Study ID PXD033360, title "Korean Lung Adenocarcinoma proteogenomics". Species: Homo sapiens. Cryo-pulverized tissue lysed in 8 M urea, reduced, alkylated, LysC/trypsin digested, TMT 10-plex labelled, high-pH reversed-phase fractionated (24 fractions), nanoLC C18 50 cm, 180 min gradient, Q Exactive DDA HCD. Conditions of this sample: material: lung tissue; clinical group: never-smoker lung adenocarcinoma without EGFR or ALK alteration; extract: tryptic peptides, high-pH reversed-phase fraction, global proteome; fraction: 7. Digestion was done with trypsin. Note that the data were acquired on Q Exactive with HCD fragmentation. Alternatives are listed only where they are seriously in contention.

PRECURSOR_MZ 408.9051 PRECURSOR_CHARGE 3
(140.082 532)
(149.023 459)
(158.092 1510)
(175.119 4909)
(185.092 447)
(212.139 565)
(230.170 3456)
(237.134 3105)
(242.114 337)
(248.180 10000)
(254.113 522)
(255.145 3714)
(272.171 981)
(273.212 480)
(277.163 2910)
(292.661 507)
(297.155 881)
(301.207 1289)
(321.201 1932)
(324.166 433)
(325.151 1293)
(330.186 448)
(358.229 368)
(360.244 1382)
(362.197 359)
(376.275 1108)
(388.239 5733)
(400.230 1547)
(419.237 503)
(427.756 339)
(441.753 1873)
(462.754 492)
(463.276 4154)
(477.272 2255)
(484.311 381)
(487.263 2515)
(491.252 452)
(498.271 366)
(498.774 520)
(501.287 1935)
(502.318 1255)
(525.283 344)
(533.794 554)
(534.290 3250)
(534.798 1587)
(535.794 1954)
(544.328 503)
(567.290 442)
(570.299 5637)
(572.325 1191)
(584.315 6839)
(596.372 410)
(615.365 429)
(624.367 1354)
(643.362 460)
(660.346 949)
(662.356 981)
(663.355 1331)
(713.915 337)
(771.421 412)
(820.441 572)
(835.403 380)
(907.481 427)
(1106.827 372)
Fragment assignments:
mz,ion
175.119,y1
272.171,y2
400.230,y4
487.263,y5
584.315,y6
292.661,y6^2
419.237,y8^2
462.754,y9^2
301.207,b1
388.239,b2
321.201,b4^2
441.753,b7^2
477.272,b8^2
158.092,y1-17
255.145,y2-17
567.290,y6-17
362.197,y7-17^2
820.441,y8-17
907.481,y9-17
624.367,b4-17
273.212,a1
360.244,a2
185.092,internal SP
242.114,internal PSG
230.170,tag ion
Peptide matches:
1. (tmt)-ASPRPSGAPR (secure, 99%)
Mods: a TMT 6/10/11-plex tag on the N-terminus
Theoretical neutral mass: 1223.6938 Da
Mass error: -0.2 ppm
Intensity explained: 46%
Bond coverage: 8 of 9
Protein: Ephrin type-A receptor 1 (EPHA1, P21709)
Species: Homo sapiens
Order taken from the database: P3-R4